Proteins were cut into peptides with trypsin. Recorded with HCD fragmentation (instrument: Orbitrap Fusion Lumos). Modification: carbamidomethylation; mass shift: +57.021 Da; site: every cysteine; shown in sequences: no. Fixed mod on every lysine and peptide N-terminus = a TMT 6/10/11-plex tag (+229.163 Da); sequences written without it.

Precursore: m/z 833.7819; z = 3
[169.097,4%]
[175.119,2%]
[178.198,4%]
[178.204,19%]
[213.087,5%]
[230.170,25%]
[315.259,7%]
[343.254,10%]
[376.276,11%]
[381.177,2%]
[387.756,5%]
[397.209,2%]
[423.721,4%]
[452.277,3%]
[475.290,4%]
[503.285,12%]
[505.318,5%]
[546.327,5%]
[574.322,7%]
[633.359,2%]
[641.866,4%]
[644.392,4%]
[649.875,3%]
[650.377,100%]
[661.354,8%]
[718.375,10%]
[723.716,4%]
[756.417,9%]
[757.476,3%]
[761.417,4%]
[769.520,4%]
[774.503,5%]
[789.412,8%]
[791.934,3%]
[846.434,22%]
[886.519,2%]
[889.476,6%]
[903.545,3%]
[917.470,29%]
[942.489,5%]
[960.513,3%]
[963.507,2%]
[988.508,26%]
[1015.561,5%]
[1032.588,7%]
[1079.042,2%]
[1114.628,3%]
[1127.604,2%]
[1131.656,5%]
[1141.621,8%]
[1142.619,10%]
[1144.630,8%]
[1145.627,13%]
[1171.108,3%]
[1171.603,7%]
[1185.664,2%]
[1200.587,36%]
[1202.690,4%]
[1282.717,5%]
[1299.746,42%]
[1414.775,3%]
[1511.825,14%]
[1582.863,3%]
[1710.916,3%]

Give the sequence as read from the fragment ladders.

From precursor m/z 833.7819 and charge 3+, the neutral mass comes to 2498.324 Da.

From the C-terminus, the y series, with water plus one proton (19.018) as its origin:
y1 376.276: +357.258 = K(+229.16)
y2 505.318: +129.042 = E
y4 774.503: +269.185 = possibly L/I + R
y5 903.545: +129.042 = E
y6 1032.588: +129.043 = E
y7 1131.656: +99.068 = V
y8 1202.690: +71.034 = A
y9 1299.746: +97.056 = P
y10 1414.775: +115.029 = D
y11 1511.825: +97.050 = P
y12 1582.863: +71.038 = A
y ion 1710.916: +128.053 = possibly Q, or A + G
Gap between the last y ion and the whole peptide (MH+): 788.42 = a gap that this step does not resolve

b series, read from the N-terminus, beginning at a proton (1.007):
b1 343.254: +342.247 = L/I with the terminal +229.16
b2 503.285: +160.031 = C(+57.02)
b3 574.322: +71.037 = A
b4 661.354: +87.032 = S
b5 718.375: +57.021 = G
b6 789.412: +71.037 = A
b7 846.434: +57.022 = G
b8 917.470: +71.036 = A
b9 988.508: +71.038 = A
b11 1200.587: +212.079 = possibly D + P

Combined: LCASGAGAAPDPAVEE[269.185]EK. These steps give only the mass of each gap. Read L as L or I.

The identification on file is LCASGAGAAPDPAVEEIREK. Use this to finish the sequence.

269.185 Da is IR, whose residues add up to 269.185.
The peptide's calculated mass is 2498.320 Da.

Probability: 99%
What each peak is:
- internal AP, 169.097
- internal PD, 213.087
- cleaved tag, 230.170
- a1, 315.259
- b1, 343.254
- y1, 376.276
- internal APDP, 381.177
- y4^2, 387.756
- internal PAVE, 397.209
- y5^2, 452.277
- a2, 475.290
- b2, 503.285
- y2, 505.318
- a3, 546.327
- b3, 574.322
- a4, 633.359
- y9-NH3^2, 641.866
- y3-NH3, 644.392
- y9^2, 650.377
- b4, 661.354
- b5, 718.375
- y11^2, 756.417
- y4-NH3, 757.476
- a6, 761.417
- y4, 774.503
- b6, 789.412
- y12^2, 791.934
- b7, 846.434
- y5-NH3, 886.519
- a8, 889.476
- y5, 903.545
- b8, 917.470
- a9, 960.513
- y17^2, 963.507
- b9, 988.508
- y6-NH3, 1015.561
- y6, 1032.588
- y19^2, 1079.042
- y7-NH3, 1114.628
- y7, 1131.656
- y8-NH3, 1185.664
- b11, 1200.587
- y8, 1202.690
- y9-NH3, 1282.717
- y9, 1299.746
- y10, 1414.775
- y11, 1511.825
- y12, 1582.863
- y14, 1710.916